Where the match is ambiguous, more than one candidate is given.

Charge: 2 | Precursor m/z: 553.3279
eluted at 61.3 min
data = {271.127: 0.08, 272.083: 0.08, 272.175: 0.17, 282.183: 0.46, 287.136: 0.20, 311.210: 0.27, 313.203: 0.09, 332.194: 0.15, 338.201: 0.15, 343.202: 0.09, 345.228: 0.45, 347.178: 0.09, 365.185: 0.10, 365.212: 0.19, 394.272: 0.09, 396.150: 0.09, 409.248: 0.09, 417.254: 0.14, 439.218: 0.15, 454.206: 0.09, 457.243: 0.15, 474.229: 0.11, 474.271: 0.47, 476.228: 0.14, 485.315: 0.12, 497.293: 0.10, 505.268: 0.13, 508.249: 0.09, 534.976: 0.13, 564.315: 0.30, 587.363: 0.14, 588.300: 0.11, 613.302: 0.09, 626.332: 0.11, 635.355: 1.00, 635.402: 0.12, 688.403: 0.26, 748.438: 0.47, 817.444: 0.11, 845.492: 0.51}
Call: LFPLAFLER
Reliability: almost certain
Not ruled out: none
Mods: none
Molecular formula: C55H84N12O12
Mass error: +7.3 ppm
Matched intensity: 37%
Bonds covered: 4 of 8
Precursor neutral mass: 1104.641 Da
Order not fixed by the main ion series: L1-F2, F6-R9
Fragment assignments:
282.183	int PLA
287.136	y2-NH3
564.315	y4
635.355	y5
748.438	y6
845.492	y7

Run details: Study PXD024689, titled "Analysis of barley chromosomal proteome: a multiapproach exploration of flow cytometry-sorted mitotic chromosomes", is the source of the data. Sample species: Hordeum vulgare. Formaldehyde-fixed flow-sorted chromosomes were decrosslinked by heat, DNA digested by nuclease, proteins digested with trypsin in-gel or in-solution, peptides fractionated by SCX or reversed-phase microgradient, then nanoLC-MS/MS on a maXis UHR-Q-TOF, top-5 data-dependent CID. Experimental condition: strain: Morex. Digestion: trypsin. These spectra were measured on maXis.